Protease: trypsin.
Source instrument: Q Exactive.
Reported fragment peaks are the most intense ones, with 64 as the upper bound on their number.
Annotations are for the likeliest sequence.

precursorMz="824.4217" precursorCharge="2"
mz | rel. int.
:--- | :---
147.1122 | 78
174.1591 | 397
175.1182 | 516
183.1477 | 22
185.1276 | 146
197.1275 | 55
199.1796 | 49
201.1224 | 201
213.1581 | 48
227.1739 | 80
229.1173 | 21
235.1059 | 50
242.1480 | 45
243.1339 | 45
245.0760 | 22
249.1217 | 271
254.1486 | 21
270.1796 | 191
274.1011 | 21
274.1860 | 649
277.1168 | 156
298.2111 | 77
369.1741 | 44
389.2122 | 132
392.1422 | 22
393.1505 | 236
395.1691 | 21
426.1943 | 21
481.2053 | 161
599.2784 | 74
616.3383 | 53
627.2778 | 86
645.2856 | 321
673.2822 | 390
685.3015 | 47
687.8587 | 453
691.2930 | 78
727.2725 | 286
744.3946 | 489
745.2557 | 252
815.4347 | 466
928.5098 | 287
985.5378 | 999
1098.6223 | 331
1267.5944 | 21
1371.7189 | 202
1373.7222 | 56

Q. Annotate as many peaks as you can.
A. y1 = 175.1182 | y2 = 274.1860 | y3 = 389.2122 | y5 = 616.3383 | y6 = 744.3946 | y7 = 815.4347 | y8 = 928.5098 | y9 = 985.5378 | y10 = 1098.6223 | y13 = 1371.7189 | b2 = 277.1168 | b3 = 392.1422 | b6-H2O = 645.2856 | a2 = 249.1217 | int LA = 185.1276 | int LD-CO = 201.1224 | int LD = 229.1173 | int GLA = 242.1480 | int ED = 245.0760 | int DGT = 274.1011

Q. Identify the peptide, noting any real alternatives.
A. FEDGTLGLAQNLDVR
ID confidence: 0.99
Not ruled out: none

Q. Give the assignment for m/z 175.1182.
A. At m/z 175.1182 the ion is y1, which denotes the last residue (R), charge 1+.

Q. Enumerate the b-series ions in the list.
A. b2 and b3.

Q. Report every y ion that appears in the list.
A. y1, y2, y3, y5, y6, y7, y8, y9, y10 and y13.

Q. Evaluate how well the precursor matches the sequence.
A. Against the calculated m/z of 824.4205, the error is +1.5 ppm.